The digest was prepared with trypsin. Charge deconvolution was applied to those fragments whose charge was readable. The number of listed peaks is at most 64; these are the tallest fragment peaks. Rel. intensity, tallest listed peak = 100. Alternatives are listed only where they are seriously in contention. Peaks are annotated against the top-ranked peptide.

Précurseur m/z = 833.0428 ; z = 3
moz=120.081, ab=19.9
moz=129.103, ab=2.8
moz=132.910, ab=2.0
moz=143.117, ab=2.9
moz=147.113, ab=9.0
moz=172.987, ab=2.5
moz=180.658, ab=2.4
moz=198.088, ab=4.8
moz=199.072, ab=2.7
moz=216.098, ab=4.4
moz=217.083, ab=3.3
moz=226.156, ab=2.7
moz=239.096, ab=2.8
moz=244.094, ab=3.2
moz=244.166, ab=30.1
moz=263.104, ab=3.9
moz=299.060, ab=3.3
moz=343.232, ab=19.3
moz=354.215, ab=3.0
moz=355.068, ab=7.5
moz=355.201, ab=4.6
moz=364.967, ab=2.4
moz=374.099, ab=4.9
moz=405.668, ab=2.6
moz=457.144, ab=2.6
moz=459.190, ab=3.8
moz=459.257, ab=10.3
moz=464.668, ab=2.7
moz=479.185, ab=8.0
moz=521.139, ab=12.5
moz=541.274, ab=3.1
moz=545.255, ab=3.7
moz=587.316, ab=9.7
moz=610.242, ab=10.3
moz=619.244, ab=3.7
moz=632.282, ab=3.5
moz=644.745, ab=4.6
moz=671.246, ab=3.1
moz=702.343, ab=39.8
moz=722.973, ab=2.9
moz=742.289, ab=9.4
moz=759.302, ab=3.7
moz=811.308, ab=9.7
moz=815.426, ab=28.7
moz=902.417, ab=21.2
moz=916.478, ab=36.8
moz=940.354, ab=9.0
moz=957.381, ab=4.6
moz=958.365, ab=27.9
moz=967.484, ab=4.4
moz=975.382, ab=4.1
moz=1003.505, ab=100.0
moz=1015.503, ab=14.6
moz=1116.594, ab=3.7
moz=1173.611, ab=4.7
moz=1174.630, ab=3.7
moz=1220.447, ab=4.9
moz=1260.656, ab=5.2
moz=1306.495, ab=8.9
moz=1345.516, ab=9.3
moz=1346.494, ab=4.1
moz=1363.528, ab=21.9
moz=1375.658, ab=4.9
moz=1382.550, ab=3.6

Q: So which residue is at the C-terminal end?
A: K (lysine).

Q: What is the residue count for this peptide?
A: Length: 23 residues.

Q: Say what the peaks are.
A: 147.11 is y1, 244.17 is y2, 459.26 is y4, 587.32 is y5, 702.34 is y6, 815.43 is y7, 916.48 is y8, 1003.51 is y9, 1116.59 is y10, 1173.61 is y11, 1260.66 is y12, 1375.66 is y13, 216.10 is b2, 759.30 is b7, 975.38 is b9, 619.24 is b11^2, 129.10 is y1-18, 226.16 is y2-18, 354.22 is y3-18, 355.20 is y3-17, 198.09 is b2-18, 199.07 is b2-17, 671.25 is b6-17, 742.29 is b7-17, 957.38 is b9-18, 958.37 is b9-17, 479.19 is b9-18^2, 1220.45 is b11-17, 610.24 is b11-18^2, 1306.50 is b12-18, 1363.53 is b13-18, 217.08 is internal-SE, 244.09 is internal-DQ, 263.10 is internal-FD, 120.08 is immonium F

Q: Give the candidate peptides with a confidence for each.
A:
- QSSM(+15.99)HTASEFDSGLSTLDQSQPK | 0.99

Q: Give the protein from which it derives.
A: ATP-dependent RNA helicase (LOC113492530, A0A7E5VC45, Trichoplusia ni), residues 933 to 955; the same sequence is also encoded elsewhere (other genes: 1).

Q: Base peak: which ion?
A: Ion y9 is the peak at m/z 1003.505: the last 9 residues (STLDQSQPK), charge 1+.

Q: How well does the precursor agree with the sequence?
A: The error is -0.4 ppm, given a calculated m/z of 833.0431.